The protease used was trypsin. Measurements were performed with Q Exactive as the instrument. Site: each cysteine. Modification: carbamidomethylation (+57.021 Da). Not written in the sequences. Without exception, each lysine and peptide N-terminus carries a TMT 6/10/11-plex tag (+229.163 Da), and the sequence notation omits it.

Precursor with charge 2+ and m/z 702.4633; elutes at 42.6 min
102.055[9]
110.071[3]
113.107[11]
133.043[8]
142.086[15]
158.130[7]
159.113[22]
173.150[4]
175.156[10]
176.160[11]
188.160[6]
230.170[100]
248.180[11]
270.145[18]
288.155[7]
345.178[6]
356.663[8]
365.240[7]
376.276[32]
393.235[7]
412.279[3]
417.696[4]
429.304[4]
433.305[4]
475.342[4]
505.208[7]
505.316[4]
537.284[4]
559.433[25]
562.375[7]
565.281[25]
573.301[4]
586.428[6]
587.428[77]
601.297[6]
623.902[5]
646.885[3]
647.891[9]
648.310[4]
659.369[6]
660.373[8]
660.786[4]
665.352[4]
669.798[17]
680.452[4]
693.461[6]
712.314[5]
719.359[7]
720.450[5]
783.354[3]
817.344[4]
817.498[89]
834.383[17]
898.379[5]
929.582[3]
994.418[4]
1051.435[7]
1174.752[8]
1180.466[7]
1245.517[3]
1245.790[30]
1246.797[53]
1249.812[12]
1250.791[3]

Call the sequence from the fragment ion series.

Given a precursor m/z of 702.4633 and a charge of 2+, the neutral mass equals 1402.912 Da.

We read the y series from the C-terminus, starting from water plus a proton (19.018):
y1 376.276: +357.258 = K(+229.16)
y2 475.342: +99.066 = V
y3 562.375: +87.033 = S
y5 720.450: +158.075 = a gap consistent with A + S, or G + T
y6 817.498: +97.048 = P
Spacing between the final y ion and MH+: 586.42 = K(+229.16) with the terminal +229.16

b ladder (N-terminus first), start = proton (1.007):
b1 587.428: +586.421 = K(+229.16) with the terminal +229.16
b(n) 929.582: +342.154 = an unresolved gap
The whole peptide (MH+ - H2O) lies 456.33 above the last b ion, matching a gap consistent with K(+229.16) + V

Together the steps give KP[158.075]SVK, with each open stretch written as its mass.

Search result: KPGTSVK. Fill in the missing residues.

158.075 = GT (calculated 158.069)
Whole peptide: calculated 1402.912 Da, measured 1402.912.

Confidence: 90%
Fragment assignments: 376.276 -> y1, 475.342 -> y2, 562.375 -> y3, 720.450 -> y5, 817.498 -> y6, 587.428 -> b1, 929.582 -> b5, 559.433 -> a1, 693.461 -> precursor-H2O++, 270.145 -> int. TSV-H2O, 288.155 -> int. TSV, 345.178 -> int. GTSV, 230.170 -> intact tag